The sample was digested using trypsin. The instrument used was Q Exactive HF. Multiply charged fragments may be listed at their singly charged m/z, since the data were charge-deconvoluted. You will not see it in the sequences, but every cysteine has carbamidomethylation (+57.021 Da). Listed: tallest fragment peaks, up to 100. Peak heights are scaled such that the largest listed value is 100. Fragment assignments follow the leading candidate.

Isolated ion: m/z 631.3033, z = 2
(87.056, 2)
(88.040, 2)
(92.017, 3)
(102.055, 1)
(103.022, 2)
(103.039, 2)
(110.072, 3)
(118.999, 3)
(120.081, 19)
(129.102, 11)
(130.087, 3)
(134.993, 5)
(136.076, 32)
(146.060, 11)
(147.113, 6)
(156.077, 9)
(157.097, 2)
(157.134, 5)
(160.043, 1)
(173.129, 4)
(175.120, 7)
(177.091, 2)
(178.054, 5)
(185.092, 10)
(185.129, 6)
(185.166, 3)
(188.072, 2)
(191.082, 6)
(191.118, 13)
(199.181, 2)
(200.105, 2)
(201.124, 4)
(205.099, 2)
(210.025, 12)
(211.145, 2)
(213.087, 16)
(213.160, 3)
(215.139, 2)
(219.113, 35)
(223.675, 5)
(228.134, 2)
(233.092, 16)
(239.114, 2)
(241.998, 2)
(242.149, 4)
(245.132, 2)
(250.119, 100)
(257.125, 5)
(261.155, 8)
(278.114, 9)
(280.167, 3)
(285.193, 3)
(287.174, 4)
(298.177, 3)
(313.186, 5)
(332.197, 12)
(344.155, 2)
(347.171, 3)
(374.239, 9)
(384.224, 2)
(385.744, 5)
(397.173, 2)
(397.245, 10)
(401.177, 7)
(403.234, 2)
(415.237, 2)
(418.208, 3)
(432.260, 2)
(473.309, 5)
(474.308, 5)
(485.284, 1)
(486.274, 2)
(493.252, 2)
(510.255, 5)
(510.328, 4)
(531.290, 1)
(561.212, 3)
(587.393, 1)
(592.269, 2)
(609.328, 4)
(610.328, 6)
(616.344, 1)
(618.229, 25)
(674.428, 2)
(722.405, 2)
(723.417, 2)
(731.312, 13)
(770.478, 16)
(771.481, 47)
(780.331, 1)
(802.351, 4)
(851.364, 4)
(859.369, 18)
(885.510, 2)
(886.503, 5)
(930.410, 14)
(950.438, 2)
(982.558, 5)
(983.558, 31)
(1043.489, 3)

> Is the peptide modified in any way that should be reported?
No modifications to list.

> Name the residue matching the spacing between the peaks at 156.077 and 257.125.
The interval measures 101.048 and matches threonine (T), residue mass 101.048.

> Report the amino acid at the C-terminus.
Histidine, written H.

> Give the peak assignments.
219.113 [b2], 618.229 [y6], 120.081 [Imm-F], 859.369 [y9], 930.410 [y10], 191.118 [a2], 731.312 [y7], 332.197 [b3], 156.077 [y1], 401.177 [y4], 313.186 [int. ALAG], 257.125 [y2], 802.351 [y8], 242.149 [int. LAG], 561.212 [y5], 110.072 [Imm-H], 1043.489 [y11], 344.155 [y3], 200.105 [int. AGA], 403.234 [b4], 239.114 [y2-H2O], 531.290 [b6]

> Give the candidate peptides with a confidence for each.
  FALAGAIGCGSTH | 99%

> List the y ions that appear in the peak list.
y1, y2, y3, y4, y5, y6, y7, y8, y9, y10 and y11.

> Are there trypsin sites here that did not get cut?
No.

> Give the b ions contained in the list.
b2, b3, b4 and b6.